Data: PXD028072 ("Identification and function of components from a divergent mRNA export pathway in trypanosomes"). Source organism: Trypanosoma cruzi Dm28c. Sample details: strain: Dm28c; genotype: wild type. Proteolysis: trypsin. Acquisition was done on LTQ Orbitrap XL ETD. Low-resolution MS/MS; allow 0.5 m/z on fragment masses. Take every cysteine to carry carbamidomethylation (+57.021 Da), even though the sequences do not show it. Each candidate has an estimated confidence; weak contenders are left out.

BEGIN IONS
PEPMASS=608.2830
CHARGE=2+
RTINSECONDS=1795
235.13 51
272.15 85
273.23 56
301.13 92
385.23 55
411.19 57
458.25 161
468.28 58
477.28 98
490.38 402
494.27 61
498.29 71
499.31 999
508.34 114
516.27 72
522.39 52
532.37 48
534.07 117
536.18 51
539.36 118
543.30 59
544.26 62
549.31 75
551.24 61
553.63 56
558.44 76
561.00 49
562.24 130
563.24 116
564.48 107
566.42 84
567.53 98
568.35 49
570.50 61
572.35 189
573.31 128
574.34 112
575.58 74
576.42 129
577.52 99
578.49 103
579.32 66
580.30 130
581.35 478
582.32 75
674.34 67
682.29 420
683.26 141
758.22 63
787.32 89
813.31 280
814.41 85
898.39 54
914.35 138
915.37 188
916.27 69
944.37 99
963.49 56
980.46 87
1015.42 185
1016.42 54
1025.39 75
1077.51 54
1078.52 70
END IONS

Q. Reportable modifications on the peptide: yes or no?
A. Yes, this peptide has oxidation on M8.

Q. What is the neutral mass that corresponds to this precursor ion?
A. A neutral mass of 1214.551 Da follows from (m/z − 1.00728) × 2.

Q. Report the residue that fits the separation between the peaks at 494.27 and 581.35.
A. The peaks are 87.08 apart, matching serine (S) with residue mass 87.03.

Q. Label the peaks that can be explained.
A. [(494.27, "y4"), (581.35, "y5 +S"), (682.29, "y6 +T"), (813.31, "y7 +M"), (914.35, "y8 +T"), (1015.42, "y9 +T"), (508.34, "y9^2"), (499.31, "y9-H2O^2"), (385.23, "b4-H2O"), (516.27, "b5-H2O"), (582.32, "y5+i"), (683.26, "y6+i"), (814.41, "y7+i"), (1016.42, "y9+i")]

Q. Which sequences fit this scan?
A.
- LSTTMTSM(ox)AEK 0.99

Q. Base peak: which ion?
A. The ion y9-H2O^2 gives the peak at m/z 499.31; it corresponds to the last 9 residues (TTMTSMAEK), charge 2+ after loss of water.